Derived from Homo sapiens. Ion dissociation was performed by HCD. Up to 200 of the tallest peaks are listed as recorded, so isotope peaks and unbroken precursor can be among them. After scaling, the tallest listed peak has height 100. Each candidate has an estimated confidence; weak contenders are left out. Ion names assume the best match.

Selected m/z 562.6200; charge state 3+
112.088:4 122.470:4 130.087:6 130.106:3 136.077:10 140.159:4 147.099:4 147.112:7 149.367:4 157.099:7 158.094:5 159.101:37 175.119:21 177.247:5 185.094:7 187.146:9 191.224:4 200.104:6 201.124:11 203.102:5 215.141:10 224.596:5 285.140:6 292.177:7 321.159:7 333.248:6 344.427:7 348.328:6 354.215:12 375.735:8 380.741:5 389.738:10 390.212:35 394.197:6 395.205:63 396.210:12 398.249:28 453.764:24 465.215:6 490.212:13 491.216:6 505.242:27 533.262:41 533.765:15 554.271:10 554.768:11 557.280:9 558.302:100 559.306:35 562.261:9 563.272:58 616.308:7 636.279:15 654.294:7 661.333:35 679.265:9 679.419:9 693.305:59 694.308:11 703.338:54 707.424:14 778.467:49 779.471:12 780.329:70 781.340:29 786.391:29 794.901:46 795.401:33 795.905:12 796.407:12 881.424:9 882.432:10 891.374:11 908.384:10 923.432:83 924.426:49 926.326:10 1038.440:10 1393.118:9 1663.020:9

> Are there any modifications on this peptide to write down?
Negative.

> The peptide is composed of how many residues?
Residues: 16.

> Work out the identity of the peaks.
175.119 [y1], 390.212 [y3], 505.242 [y4], 636.279 [y5], 693.305 [y6], 780.329 [y7], 908.384 [y8], 490.212 [y9++], 794.901 [y15++], 185.094 [b2], 707.424 [b7], 354.215 [b7++], 778.467 [b8], 389.738 [b8++], 453.764 [b9++], 158.094 [y1-NH3], 891.374 [y8-NH3], 786.391 [y15-NH3++], 157.099 [a2], 112.088 [imm. R-NH3], 694.308 [y6 M+1], 779.471 [b8 M+1], 795.401 [y15++ M+1], 795.905 [y15++ M+2], 796.407 [y15++ M+3]

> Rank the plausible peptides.
PSVRPGLAQSGMDQSR (confidence 99%)

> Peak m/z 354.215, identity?
The signal at m/z 354.215 is annotated b7++: the first 7 residues (PSVRPGL), charge 2+.

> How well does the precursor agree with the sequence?
Theoretical m/z 562.6178; mass error +4.0 ppm.